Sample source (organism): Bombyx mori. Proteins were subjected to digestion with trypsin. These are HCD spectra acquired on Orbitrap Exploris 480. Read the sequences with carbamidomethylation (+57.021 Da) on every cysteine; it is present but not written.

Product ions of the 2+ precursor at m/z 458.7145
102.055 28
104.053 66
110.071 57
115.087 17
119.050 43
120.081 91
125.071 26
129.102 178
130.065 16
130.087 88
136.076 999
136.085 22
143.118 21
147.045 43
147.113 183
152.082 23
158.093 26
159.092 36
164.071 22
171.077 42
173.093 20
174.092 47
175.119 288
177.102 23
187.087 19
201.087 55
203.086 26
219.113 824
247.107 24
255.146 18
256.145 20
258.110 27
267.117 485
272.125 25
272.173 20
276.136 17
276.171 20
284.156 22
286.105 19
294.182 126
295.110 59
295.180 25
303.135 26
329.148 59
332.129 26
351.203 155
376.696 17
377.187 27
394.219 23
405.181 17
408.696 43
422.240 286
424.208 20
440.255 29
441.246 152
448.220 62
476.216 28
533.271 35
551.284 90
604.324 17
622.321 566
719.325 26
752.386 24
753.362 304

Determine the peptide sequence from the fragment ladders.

The precursor ion at m/z 458.7145 carries charge 2+, so its neutral mass is 915.414 Da.

y series, C-terminal residue first, counted from water plus a proton (19.018):
y1 147.113: +128.095 = K
y2 294.182: +147.069 = F
y3 351.203: +57.021 = G
y4 422.240: +71.037 = A
y5 551.284: +129.044 = E
y6 622.321: +71.037 = A
y7 753.362: +131.041 = M
From the final y ion to the full peptide (MH+): 163.06 = Y

Sequence matched: YMAEAGFK (theoretical mass 915.416 Da).

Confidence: 0.99
Matched peaks: 102.06 (immonium E) | 104.05 (immonium M) | 120.08 (immonium F) | 129.10 (y1-H2O) | 130.09 (y1-NH3) | 136.08 (immonium Y) | 147.11 (y1) | 173.09 (internal AE-CO) | 201.09 (internal AE) | 203.09 (internal MA) | 258.11 (internal EAG) | 267.12 (a2) | 272.13 (internal AEA) | 276.14 (internal AGF) | 276.17 (y2-H2O) | 294.18 (y2) | 295.11 (b2) | 329.15 (internal AEAG) | 332.13 (internal MAE) | 351.20 (y3) | 377.19 (y7++) | 405.18 (internal EAGF) | 422.24 (y4) | 533.27 (y5-H2O) | 551.28 (y5) | 622.32 (y6) | 753.36 (y7)